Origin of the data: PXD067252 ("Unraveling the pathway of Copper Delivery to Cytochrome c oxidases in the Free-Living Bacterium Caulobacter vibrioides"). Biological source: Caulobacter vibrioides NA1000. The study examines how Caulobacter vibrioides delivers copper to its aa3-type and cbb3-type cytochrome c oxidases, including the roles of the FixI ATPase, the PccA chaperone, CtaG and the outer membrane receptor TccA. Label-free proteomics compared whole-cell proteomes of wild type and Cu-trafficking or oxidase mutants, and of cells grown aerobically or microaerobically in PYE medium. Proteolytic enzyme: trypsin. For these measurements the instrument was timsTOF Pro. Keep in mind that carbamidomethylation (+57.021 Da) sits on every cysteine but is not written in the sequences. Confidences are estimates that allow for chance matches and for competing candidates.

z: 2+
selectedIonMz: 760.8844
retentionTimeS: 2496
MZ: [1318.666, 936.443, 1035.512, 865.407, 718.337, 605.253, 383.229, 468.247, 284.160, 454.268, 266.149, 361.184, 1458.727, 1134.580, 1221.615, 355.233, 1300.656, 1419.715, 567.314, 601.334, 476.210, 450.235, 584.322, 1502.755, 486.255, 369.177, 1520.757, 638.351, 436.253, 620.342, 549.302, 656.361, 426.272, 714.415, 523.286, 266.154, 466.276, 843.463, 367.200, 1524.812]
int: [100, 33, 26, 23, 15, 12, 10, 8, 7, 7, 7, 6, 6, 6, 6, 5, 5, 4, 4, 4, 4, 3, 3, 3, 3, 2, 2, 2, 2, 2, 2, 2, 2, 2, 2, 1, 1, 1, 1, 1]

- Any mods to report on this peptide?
  No, nothing to report.

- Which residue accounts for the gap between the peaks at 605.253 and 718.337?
  The interval measures 113.084 and matches leucine or isoleucine (L/I), residue mass 113.084.

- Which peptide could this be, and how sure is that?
  * TTPSVVAFLEDGER, 0.99

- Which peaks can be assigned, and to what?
  y3	361.184
y4	476.210
y5	605.253
y6	718.337
y7	865.407
y8	936.443
y9	1035.512
y10	1134.580
y11	1221.615
y12	1318.666
y13	1419.715
b5	486.255
b7	656.361
y12-H2O	1300.656
b4-H2O	369.177
b5-H2O	468.247
b6-H2O	567.314
b7-H2O	638.351
precursor	1520.757
int(PSV-H2O)	266.149
int(PSV)	284.160
int(PSVV)	383.229
int(PSVVA)	454.268
int(PSVVAF)	601.334